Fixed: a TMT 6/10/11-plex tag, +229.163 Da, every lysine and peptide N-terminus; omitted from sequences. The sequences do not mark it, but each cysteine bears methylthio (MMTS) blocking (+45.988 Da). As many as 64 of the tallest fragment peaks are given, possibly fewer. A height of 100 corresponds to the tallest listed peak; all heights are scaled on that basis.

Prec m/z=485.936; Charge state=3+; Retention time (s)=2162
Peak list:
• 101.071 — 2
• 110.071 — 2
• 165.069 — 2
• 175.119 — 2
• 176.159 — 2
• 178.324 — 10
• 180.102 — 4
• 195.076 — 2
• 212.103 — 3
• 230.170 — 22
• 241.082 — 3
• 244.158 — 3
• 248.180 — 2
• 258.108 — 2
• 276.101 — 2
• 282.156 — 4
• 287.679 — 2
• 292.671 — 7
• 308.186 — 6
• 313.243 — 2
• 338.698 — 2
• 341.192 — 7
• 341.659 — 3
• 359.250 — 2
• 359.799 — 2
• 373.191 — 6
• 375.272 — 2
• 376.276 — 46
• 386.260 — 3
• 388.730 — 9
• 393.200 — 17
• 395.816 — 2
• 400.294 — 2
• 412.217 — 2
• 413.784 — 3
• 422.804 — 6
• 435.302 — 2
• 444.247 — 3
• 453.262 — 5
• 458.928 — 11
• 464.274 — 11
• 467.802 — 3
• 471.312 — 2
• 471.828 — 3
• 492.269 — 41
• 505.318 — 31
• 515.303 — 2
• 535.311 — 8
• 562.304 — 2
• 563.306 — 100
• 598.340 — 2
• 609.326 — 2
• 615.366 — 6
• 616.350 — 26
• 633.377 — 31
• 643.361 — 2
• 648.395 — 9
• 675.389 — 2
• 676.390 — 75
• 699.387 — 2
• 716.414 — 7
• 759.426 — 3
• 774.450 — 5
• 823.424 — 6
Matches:
1. M(+31.99)VALM(+15.99)QEK, 0.90
Modifications: dioxidation on M1 and oxidation on M5
Intensity explained: 76%
Bond coverage: 7 of 7
Residues whose order the peaks leave open: none
Assignments: b3 (563.31), b4 (676.39), y1 (376.28), b2 (492.27), y2 (505.32), y3 (633.38), y3-NH3 (616.35), whole tag (230.17), b1 (393.20), a2 (464.27), a4 (648.40), a3 (535.31), y4-CH4SO (716.41), y3-H2O (615.37), b5 (823.42), y3-H2O++ (308.19), b5-CH4SO (759.43), y2-H2O++ (244.16), immonium Q (101.07), internal M(+15.99)Q (276.10), y1-NH3 (359.25), internal QE (258.11)

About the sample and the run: Source species: Mus musculus. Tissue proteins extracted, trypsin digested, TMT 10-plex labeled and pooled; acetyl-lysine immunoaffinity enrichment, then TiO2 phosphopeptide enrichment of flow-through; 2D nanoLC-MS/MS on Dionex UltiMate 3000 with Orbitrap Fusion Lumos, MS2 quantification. The sample: strain: C57BL/6J; material: quadriceps muscle; extract: TiO2 phosphopeptide enrichment (acetyl-lysine flow-through); sex: male; mixed groups: young, aged, aged + Corylin, pooled reference. Proteins were proteolysed with trypsin. Data acquired on Orbitrap Fusion Lumos.